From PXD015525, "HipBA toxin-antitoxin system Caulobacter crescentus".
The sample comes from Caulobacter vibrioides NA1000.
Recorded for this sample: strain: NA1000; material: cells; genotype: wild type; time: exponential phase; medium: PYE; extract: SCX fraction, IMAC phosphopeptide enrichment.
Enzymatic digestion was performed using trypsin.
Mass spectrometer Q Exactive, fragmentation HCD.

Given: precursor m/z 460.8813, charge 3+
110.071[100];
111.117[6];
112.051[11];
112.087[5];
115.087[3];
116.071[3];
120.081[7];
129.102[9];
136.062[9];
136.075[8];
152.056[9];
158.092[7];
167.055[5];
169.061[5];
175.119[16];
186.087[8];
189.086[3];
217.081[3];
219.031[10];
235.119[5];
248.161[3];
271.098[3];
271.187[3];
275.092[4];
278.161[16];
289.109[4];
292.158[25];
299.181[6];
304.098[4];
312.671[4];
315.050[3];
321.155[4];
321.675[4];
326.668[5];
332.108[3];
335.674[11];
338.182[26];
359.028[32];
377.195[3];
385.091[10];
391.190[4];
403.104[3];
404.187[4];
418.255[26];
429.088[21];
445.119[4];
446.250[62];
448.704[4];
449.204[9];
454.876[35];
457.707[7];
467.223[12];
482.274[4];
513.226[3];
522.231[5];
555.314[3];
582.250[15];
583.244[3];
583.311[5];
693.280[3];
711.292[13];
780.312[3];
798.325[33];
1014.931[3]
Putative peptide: RAAFHSEDEYR
ID confidence: 99%
Modified residues: none; Calculated mass: 1379.6218 Da; Precursor mass error: +0.2 ppm; Cleavages seen: 8 of 10; Organism: Caulobacter vibrioides; Neutral mass: 1379.622 Da
Peak annotations:
mz,ion
175.119,y1
338.182,y2
467.223,y3
582.250,y4
711.292,y5
798.325,y6
299.181,b3
446.250,b4
583.311,b5
292.158,b5^2
335.674,b6^2
457.707,b8^2
522.231,b9^2
158.092,y1-17
321.155,y2-17
693.280,y5-18
780.312,y6-18
326.668,b6-18^2
391.190,b7-18^2
448.704,b8-18^2
513.226,b9-18^2
271.187,a3
418.255,a4
555.314,a5
454.876,parent-18^3
189.086,internal SE-28
217.081,internal SE
332.108,internal SED
110.071,immonium H
112.087,immonium R-17
120.081,immonium F
136.075,immonium Y